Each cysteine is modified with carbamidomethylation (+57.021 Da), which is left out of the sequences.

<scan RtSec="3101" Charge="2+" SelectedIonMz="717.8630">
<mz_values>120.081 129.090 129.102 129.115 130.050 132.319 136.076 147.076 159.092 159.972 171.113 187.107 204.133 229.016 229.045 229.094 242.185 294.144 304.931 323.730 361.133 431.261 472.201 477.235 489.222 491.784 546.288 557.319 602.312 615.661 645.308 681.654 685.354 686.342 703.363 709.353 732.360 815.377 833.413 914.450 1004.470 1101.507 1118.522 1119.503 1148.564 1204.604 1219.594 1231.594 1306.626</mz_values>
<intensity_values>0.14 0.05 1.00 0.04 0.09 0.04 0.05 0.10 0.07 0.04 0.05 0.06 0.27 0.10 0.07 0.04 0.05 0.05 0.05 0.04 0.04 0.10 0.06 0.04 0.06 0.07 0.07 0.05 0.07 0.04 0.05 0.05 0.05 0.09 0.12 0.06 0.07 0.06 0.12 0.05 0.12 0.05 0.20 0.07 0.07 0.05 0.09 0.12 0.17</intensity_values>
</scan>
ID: KSASDLTWDNLKG [very strong]
Mods: none
Calculated monoisotopic mass: 1433.7151 Da
Intensity explained: 45%
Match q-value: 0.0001
Precursor neutral mass: 1433.711 Da
Explained peaks: 159.092 is imm W; 187.107 is y2-NH3+; 204.133 is y2+; 242.185 is int LK; 361.133 is int SASD; 431.261 is y4+; 472.201 is b5-NH3+; 546.288 is y5+; 602.312 is b6+; 645.308 is y12-NH3++; 685.354 is b7-H2O+; 686.342 is b7-NH3+; 703.363 is b7+; 709.353 is p-NH3++; 732.360 is y6+; 833.413 is y7+; 1004.470 is b9+; 1118.522 is b10+; 1148.564 is y10+; 1219.594 is y11+; 1231.594 is b11+; 1306.626 is y12+

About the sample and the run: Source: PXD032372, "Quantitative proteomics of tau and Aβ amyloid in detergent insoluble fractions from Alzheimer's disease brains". Sample from Homo sapiens. Sample details: material: frontal cortex; clinical group: Alzheimer's disease. Peptides were produced with Lys-N as the protease. Setup: Orbitrap Eclipse, HCD.